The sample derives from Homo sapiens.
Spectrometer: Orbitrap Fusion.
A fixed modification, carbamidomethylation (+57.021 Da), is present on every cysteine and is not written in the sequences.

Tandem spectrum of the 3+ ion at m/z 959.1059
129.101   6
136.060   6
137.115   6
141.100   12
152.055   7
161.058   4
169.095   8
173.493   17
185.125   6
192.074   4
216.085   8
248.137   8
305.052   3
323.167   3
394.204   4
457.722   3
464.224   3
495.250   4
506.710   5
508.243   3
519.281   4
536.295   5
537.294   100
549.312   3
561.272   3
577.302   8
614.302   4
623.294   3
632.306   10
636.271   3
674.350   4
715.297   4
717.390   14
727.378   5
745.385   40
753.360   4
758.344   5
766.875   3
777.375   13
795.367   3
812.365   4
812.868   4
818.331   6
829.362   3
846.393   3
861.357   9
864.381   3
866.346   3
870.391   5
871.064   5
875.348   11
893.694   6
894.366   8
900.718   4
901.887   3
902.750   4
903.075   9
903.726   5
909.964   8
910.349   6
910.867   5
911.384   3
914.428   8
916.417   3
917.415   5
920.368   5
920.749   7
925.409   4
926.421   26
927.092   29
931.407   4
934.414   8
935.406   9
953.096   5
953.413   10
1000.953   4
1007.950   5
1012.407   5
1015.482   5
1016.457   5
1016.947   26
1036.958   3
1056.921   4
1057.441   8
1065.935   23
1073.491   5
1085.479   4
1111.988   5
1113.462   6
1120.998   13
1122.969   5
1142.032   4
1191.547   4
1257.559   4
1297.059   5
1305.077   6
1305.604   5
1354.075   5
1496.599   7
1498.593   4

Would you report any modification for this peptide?
Yes, the peptide has phosphorylation on S26 and a heavy SILAC label on R31.

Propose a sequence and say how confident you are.
#1 APPQTHLPSGASSGTGSASATHGGGS[+79.9663]PPGTR[+10.0083] (confidence 0.99)

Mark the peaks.
141.100 -> a(2) | 169.095 -> b(2) | 185.125 -> y(1) | 248.137 -> b(3)-H2O | 323.167 -> internal PPQ | 394.204 -> b(4) | 457.722 -> y(10)-H3PO4²⁺ | 464.224 -> internal PQTH | 495.250 -> b(5) | 506.710 -> y(10)²⁺ | 508.243 -> y(11)-H3PO4²⁺ | 519.281 -> y(5)-H2O | 537.294 -> y(5) | 561.272 -> internal PPQTH | 577.302 -> internal PQTHL | 614.302 -> b(6)-H2O | 632.306 -> b(6) | 636.271 -> y(13)²⁺ | 674.350 -> internal PPQTHL | 715.297 -> y(15)²⁺ | 717.390 -> a(7) | 727.378 -> b(7)-H2O | 745.385 -> b(7) | 758.344 -> b(17)-H2O²⁺ | 777.375 -> y(9)-H3PO4 | 818.331 -> y(8) | 846.393 -> b(19)²⁺ | 866.346 -> y(19)²⁺ | 875.348 -> y(9) | 914.428 -> y(10)-H3PO4 | 926.421 -> precursor-H3PO4³⁺ | 935.406 -> y(30)³⁺ | 953.096 -> precursor-H2O³⁺ | 953.413 -> precursor-NH3³⁺ | 1000.953 -> b(22)²⁺ | 1012.407 -> y(10) | 1015.482 -> y(11)-H3PO4 | 1016.947 -> y(24)-H3PO4²⁺ | 1056.921 -> y(24)-H2O²⁺ | 1057.441 -> y(24)-NH3²⁺ | 1065.935 -> y(24)²⁺ | 1073.491 -> y(25)-H3PO4²⁺ | 1113.462 -> y(11) | 1120.998 -> b(26)-H3PO4²⁺ | 1142.032 -> y(26)-H3PO4²⁺ | 1297.059 -> b(30)-H3PO4²⁺ | 1305.077 -> y(29)-H3PO4²⁺ | 1354.075 -> y(29)²⁺